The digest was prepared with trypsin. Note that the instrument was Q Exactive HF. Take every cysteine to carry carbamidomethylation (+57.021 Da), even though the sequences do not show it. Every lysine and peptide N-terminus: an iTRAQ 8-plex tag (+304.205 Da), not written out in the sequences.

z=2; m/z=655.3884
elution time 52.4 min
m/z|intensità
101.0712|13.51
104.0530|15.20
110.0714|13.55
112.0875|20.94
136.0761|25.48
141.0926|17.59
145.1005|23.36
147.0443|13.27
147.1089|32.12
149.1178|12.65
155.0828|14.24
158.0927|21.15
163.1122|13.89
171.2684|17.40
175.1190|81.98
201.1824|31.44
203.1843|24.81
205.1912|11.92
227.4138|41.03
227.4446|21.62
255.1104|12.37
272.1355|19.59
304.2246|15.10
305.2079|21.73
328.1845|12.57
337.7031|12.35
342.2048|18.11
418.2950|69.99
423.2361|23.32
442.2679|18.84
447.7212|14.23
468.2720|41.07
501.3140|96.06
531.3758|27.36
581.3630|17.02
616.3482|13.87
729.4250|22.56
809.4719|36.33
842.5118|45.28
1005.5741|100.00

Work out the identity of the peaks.
112.0875	imm R-NH3
136.0761	imm Y
158.0927	y1-NH3
175.1190	y1
272.1355	y2-NH3
328.1845	internal-LDV
342.2048	internal-LLD
468.2720	b1
501.3140	y4
581.3630	b2
616.3482	y5
729.4250	y6
809.4719	b4
842.5118	y7

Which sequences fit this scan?
YLLDVLNR
ID confidence: very strong, 98%
Alternative assignments: none found

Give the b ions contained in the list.
b1, b2 and b4.

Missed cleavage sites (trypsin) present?
No, none.

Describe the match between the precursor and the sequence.
The m/z should be 655.3927 in theory, so the error is -6.6 ppm.